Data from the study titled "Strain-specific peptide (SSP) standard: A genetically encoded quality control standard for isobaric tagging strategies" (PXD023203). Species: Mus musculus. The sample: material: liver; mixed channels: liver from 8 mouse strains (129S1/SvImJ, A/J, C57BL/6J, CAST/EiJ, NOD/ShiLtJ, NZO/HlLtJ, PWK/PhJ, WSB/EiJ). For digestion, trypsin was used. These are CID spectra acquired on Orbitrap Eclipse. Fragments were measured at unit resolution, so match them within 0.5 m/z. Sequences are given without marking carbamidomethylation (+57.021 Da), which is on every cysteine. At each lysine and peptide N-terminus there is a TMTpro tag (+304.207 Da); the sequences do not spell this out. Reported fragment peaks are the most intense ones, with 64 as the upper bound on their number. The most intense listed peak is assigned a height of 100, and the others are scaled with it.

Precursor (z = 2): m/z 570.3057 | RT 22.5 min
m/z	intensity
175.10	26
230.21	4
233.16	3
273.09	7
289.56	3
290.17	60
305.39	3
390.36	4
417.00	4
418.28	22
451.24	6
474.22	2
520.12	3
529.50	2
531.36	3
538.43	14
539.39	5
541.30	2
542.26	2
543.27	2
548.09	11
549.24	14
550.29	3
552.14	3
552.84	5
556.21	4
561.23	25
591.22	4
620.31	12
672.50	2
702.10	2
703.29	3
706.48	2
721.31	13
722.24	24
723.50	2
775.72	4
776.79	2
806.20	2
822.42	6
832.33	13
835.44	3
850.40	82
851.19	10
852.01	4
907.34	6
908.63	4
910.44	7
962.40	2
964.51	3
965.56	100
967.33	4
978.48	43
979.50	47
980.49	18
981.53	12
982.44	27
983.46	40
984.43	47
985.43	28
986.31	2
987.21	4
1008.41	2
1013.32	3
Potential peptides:
* IMATEDR, 0.99
Calculated mass: 1138.5977 Da
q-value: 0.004
Protein match: Carbamoyl-phosphate synthase [ammonia], mitochondrial (Cps1, Q8C196)
Order not shown by the fragments: none
Matched peaks: b6 = 965.56 | b5 = 850.40 | y2 = 290.17 | y1 = 175.10 | p-18^2+ = 561.23 | y6 = 722.24 | b1 = 418.28 | b2 = 549.24 | b5-18 = 832.33 | b4 = 721.31 | b3 = 620.31 | y2-17 = 273.09 | a5 = 822.42 | a1 = 390.36 | y5 = 591.22 | b2 iso1 = 550.29 | y4 = 520.12 | b2-18 = 531.36 | b4-18 = 703.29